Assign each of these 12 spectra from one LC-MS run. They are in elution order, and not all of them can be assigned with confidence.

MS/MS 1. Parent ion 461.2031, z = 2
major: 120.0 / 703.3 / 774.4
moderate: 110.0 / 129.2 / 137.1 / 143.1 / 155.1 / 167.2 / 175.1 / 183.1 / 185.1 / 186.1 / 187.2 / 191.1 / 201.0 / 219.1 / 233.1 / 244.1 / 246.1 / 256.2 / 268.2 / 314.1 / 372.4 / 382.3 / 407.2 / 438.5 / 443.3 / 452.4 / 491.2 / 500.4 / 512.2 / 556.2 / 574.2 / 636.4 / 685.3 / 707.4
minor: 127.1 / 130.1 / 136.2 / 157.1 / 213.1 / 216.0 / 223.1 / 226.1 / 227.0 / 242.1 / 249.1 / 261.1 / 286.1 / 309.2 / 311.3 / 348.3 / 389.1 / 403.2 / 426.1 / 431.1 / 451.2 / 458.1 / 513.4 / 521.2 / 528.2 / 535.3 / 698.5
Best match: FAEMEER[+10.0083]
P(correct): 0.99
Assignments: 167.2 (y1-H2O), 185.1 (y1), 191.1 (a2), 201.0 (b2-H2O), 219.1 (b2), 314.1 (y2), 348.3 (b3), 426.1 (y3-NH3), 443.3 (y3), 451.2 (a4), 452.4 (precursor-H2O++), 556.2 (y4-H2O), 574.2 (y4), 685.3 (y5-H2O), 703.3 (y5), 774.4 (y6)

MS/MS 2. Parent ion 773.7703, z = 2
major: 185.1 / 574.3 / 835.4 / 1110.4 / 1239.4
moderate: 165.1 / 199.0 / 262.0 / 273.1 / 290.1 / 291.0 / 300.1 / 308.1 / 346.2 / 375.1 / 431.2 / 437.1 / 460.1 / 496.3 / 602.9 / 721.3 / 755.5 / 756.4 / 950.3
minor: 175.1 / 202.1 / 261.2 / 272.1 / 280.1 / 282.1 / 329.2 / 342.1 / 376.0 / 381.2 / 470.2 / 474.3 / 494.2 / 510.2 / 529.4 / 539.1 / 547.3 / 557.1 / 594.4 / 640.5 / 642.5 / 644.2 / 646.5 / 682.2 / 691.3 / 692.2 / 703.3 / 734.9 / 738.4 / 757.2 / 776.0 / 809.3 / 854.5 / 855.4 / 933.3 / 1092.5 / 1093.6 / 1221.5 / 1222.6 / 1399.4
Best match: FC[+57.0215]EC[+57.0215]DNFNC[+57.0215]DR[+10.0083]
P(correct): 0.99
Assignments: 185.1 (y1), 280.1 (a2), 282.1 (y2-H2O), 290.1 (b2-H2O), 300.1 (y2), 308.1 (b2), 437.1 (b3), 460.1 (y3), 557.1 (y4-NH3), 574.3 (y4), 703.3 (y5-H2O), 721.3 (y5), 809.3 (b6-NH3), 835.4 (y6), 933.3 (y7-NH3), 950.3 (y7), 1092.5 (y8-H2O), 1110.4 (y8), 1221.5 (y9-H2O), 1222.6 (y9-H2O isotope), 1239.4 (y9), 1399.4 (y10)

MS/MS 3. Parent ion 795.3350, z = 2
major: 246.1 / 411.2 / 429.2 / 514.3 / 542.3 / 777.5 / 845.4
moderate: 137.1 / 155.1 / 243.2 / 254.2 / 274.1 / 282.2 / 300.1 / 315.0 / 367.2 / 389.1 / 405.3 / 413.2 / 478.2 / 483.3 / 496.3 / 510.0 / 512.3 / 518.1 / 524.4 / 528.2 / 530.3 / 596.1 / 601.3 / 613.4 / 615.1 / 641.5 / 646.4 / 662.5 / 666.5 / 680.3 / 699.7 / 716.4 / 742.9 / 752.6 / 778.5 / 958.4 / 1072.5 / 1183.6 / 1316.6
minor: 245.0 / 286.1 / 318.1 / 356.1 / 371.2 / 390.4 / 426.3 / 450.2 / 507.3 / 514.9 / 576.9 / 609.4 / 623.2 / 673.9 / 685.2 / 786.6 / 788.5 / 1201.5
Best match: C[+57.0215]LDENLEDASQC[+57.0215]K[+8.0142]
P(correct): 0.99
Assignments: 137.1 (y1-H2O), 155.1 (y1), 246.1 (a2), 274.1 (b2), 315.0 (y2), 371.2 (b3-H2O), 389.1 (b3), 426.3 (y3-NH3), 512.3 (y4-H2O), 518.1 (b4), 530.3 (y4), 601.3 (y5), 615.1 (b5-NH3), 716.4 (y6), 786.6 (precursor-H2O++), 845.4 (y7), 958.4 (y8), 1072.5 (y9), 1183.6 (y10-H2O), 1201.5 (y10), 1316.6 (y11)

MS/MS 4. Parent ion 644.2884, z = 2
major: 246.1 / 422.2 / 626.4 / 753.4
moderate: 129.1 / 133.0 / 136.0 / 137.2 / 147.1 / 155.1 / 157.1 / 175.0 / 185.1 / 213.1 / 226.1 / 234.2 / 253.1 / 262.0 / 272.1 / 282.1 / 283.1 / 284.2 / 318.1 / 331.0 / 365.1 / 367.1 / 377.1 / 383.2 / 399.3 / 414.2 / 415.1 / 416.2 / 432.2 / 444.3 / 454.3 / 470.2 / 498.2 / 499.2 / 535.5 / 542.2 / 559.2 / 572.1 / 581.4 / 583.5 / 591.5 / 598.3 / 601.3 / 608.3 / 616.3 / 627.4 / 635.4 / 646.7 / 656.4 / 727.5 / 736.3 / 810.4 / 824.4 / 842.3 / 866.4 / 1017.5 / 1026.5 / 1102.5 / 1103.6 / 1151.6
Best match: [+57.0215]-GFC[+57.0215]LPPHC[+57.0215]SR
P(correct): 0.70
Assignments: 157.1 (y1-H2O), 175.0 (y1), 234.2 (a2), 262.0 (b2 or y2), 422.2 (y3 or b3), 542.2 (y4-NH3), 559.2 (y4), 635.4 (precursor-H2O++), 656.4 (y5), 736.3 (y6-NH3), 753.4 (y6), 866.4 (y7 or b7), 1026.5 (y8 or b8)

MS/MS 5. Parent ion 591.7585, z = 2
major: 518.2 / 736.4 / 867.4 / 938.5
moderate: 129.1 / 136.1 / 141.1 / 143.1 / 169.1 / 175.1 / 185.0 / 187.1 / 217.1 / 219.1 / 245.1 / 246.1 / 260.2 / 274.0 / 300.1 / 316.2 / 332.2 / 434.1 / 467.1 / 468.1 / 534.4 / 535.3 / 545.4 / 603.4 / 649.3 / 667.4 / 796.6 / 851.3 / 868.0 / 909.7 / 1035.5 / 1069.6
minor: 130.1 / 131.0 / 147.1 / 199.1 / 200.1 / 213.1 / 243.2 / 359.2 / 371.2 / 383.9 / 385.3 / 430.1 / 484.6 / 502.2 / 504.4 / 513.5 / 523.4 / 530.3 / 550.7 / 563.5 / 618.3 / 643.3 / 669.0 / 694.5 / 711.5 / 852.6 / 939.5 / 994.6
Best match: FPAMSDAYDR[+10.0083]
P(correct): 0.99
Assignments: 136.1 (imm Y), 185.0 (y1), 217.1 (a2), 245.1 (b2), 300.1 (y2), 316.2 (b3), 518.2 (y9++), 534.4 (y4 or b5), 649.3 (y5 or b6), 736.4 (y6), 867.4 (y7), 938.5 (y8), 939.5 (y8 isotope), 1035.5 (y9)

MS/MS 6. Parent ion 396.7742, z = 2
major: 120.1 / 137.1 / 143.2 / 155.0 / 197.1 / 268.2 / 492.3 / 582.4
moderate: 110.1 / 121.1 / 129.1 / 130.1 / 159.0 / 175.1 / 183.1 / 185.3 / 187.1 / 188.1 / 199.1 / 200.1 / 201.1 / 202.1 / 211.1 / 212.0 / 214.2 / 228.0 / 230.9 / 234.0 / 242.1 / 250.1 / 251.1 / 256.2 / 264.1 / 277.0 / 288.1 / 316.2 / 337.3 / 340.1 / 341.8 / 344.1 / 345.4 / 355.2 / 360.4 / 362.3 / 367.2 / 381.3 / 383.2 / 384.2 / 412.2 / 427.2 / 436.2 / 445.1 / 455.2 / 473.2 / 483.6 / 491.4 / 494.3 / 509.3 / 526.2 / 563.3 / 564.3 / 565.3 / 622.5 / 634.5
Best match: QIGLLLK[+8.0142]
P(correct): 0.75
Assignments: 137.1 (y1-H2O), 155.0 (y1), 214.2 (a2), 242.1 (b2), 250.1 (y2-H2O), 268.2 (y2), 381.3 (y3), 412.2 (b4), 494.3 (y4)

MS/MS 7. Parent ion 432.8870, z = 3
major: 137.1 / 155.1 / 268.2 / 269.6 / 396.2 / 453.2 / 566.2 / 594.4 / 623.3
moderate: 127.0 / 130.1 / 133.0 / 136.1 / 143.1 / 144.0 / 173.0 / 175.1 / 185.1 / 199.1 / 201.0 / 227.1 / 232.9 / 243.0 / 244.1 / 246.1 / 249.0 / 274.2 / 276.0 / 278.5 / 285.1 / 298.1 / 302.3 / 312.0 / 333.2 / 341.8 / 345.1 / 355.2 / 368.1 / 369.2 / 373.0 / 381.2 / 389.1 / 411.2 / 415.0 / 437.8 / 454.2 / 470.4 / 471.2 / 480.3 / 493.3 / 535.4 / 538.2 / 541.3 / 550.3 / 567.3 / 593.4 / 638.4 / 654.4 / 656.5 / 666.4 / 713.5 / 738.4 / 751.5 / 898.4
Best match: EFHGLGDC[+57.0215]IIK[+8.0142]
P(correct): 0.99
Assignments: 137.1 (y1-H2O), 155.1 (y1), 268.2 (y2), 381.2 (y3), 396.2 (b3-H2O), 453.2 (b4-H2O), 454.2 (b4-H2O isotope), 471.2 (b4), 541.3 (y4), 566.2 (b5-H2O), 567.3 (b5-H2O isotope), 623.3 (b6-H2O), 898.4 (b8-H2O)

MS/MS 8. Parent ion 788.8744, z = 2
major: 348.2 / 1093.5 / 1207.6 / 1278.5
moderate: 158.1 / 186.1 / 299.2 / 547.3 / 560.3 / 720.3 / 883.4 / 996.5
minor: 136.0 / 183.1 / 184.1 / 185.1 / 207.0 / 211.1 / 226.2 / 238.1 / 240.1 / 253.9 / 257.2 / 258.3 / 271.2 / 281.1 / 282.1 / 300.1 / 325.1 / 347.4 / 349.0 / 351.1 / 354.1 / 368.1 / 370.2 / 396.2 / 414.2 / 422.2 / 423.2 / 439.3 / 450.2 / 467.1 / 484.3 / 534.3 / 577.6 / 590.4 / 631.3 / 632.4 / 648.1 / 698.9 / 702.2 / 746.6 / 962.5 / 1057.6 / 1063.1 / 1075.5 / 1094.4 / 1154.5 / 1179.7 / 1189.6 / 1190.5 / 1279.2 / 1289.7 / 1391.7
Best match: NALANPLYC[+57.0215]PDYR[+10.0083]
P(correct): 0.99
Assignments: 136.0 (imm Y), 158.1 (a2), 185.1 (y1), 186.1 (b2), 271.2 (a3), 281.1 (b3-H2O), 282.1 (b3-NH3), 299.2 (b3), 348.2 (y2), 370.2 (b4), 484.3 (b5), 547.3 (y8++), 560.3 (y4), 702.2 (y5-H2O), 720.3 (y5), 883.4 (y6), 996.5 (y7), 1075.5 (y8-H2O), 1093.5 (y8), 1094.4 (y8 isotope), 1189.6 (y9-H2O), 1207.6 (y9), 1278.5 (y10), 1391.7 (y11)

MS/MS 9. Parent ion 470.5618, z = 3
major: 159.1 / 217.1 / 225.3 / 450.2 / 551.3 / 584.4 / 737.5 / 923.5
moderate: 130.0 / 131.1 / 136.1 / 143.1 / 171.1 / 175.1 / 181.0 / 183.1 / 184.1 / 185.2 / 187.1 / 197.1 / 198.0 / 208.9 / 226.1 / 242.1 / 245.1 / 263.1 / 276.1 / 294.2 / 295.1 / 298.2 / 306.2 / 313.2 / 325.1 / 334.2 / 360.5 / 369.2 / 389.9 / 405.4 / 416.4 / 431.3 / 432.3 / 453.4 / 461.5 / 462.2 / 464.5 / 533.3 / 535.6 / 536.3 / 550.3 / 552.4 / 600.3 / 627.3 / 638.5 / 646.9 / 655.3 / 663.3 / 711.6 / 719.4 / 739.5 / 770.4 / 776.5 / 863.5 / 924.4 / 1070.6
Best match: QNPFWWTHQR[+10.0083]
P(correct): 0.99
Assignments: 159.1 (imm W), 185.2 (y1), 313.2 (y2), 369.2 (y5++), 450.2 (y3), 462.2 (y6++), 533.3 (y4-H2O), 551.3 (y4), 552.4 (y4 isotope), 584.4 (y8++), 655.3 (b5-H2O), 737.5 (y5), 923.5 (y6), 924.4 (y6 isotope), 1070.6 (y7)

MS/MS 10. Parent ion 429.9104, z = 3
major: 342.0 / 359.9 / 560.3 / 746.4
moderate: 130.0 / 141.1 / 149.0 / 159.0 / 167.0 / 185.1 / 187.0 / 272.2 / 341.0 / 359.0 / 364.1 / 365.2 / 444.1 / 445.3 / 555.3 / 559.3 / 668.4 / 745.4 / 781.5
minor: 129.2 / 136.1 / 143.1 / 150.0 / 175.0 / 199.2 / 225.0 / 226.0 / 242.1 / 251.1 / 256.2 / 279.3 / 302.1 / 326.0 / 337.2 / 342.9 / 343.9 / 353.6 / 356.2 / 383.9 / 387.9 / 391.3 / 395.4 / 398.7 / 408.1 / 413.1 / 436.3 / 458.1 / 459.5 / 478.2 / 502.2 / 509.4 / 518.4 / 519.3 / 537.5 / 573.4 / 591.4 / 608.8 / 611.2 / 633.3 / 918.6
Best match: AAGGLHLLPWSR[+10.0083]
P(correct): 0.99
Assignments: 143.1 (b2), 159.0 (imm W), 185.1 (y1), 272.2 (y2), 391.3 (y6++), 555.3 (y4), 573.4 (y10++), 608.8 (y11++), 668.4 (y5), 781.5 (y6), 918.6 (y7)

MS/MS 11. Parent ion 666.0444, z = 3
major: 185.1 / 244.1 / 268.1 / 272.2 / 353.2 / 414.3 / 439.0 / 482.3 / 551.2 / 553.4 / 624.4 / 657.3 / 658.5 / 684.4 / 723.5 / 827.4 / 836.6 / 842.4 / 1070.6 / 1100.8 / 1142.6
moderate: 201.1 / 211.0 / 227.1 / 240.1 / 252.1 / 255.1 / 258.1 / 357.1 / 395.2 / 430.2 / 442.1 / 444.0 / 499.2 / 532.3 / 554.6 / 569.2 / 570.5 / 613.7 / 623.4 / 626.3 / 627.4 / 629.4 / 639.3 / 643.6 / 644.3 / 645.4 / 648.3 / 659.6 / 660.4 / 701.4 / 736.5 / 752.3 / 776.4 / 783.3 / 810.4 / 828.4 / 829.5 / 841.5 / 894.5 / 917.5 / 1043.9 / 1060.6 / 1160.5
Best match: IGC[+57.0215]LLSGGLDSSLVAATLLK[+8.0142]
P(correct): 0.90
Assignments: 268.1 (y2), 482.3 (y4), 553.4 (y5), 624.4 (y6), 626.3 (b6-H2O), 639.3 (y13-H2O++), 644.3 (b6), 648.3 (y13++), 660.4 (precursor-H2O+++), 701.4 (b7), 723.5 (y7), 836.6 (y8), 1160.5 (b12)

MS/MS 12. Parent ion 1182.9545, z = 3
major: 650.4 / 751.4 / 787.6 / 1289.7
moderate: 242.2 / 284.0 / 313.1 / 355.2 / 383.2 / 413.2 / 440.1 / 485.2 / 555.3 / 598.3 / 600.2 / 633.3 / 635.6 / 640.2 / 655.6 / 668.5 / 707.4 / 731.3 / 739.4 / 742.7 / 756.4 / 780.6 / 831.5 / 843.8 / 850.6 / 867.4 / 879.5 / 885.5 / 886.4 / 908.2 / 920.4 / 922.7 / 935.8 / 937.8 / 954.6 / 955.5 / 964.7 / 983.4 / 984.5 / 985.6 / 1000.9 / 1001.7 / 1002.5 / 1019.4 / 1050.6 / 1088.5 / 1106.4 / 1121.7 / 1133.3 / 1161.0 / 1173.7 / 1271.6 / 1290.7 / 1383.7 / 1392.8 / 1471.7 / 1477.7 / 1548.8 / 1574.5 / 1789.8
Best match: ASFANEDGQVSPGSLLLAGAIAGMPAASLVTPADVIK[+8.0142]
P(correct): 0.90
Assignments: 633.3 (y6-NH3), 650.4 (y6), 739.4 (y15++), 751.4 (y7), 787.6 (b16++), 831.5 (y17++), 850.6 (y8), 867.4 (y18++), 879.5 (b18++), 908.2 (b19++), 920.4 (b9), 1002.5 (b10-NH3), 1019.4 (b10), 1050.6 (y10), 1088.5 (b11-H2O), 1106.4 (b11), 1121.7 (y11), 1289.7 (y13), 1290.7 (y13 isotope), 1477.7 (y15), 1548.8 (y16)

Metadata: Organism: Homo sapiens. SILAC-labelled HEK293 Flp-In T-REx cells, siRNA knockdown for 72 h, equal lysate amounts mixed, urea lysis, reduction/alkylation, tryptic in-solution digestion; Vanquish Neo UHPLC coupled to Orbitrap Ascend Tribrid. Protein digestion was performed with trypsin. The peptide ions were fragmented by HCD; the mass spectrometer was Orbitrap Ascend. Expect fragment mass errors of up to 0.5 m/z.